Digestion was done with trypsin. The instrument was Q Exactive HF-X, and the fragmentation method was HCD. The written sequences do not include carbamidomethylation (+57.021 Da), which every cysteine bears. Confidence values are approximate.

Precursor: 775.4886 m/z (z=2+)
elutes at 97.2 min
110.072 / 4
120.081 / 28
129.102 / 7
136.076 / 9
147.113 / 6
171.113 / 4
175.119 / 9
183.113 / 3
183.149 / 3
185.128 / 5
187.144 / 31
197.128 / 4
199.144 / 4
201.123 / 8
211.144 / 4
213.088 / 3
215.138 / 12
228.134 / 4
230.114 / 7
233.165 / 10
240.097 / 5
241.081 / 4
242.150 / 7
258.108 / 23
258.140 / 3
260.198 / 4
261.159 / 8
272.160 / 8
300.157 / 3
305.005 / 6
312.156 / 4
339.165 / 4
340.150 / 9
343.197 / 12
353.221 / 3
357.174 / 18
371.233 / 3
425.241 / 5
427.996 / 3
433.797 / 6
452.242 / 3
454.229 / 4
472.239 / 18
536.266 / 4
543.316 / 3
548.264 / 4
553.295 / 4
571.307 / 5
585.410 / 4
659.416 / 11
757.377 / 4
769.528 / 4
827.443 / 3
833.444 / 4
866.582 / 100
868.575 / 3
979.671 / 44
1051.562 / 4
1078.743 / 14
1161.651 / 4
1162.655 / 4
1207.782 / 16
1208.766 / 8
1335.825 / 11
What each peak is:
866.582,y8
979.671,y9
187.144,a2
258.108,int QE
357.174,int QEV
472.239,b4
1207.782,y11
1078.743,y10
215.138,b2
343.197,b3
659.416,y12-18^2
1335.825,y12
175.119,y1
230.114,int QE-28
242.150,int IQ
433.797,y8^2
185.128,int AL
240.097,int QE-18
571.307,b5
553.295,b5-18
211.144,int LP
454.229,b4-18
339.165,int QEV-18
197.128,b2-18
769.528,y7
585.410,y5
353.221,int PALA
183.149,int LP-28
543.316,a5
Possible identities:
1) TIQEVLPALALLIR [99%]
Modifications: none; Elemental formula: C72H128N18O19; Error: +1.5 ppm; Matched intensity: 67%; Backbone bonds with an ion: 8 of 13; Order taken from the database: T1-I2, A8-L9, A10-I13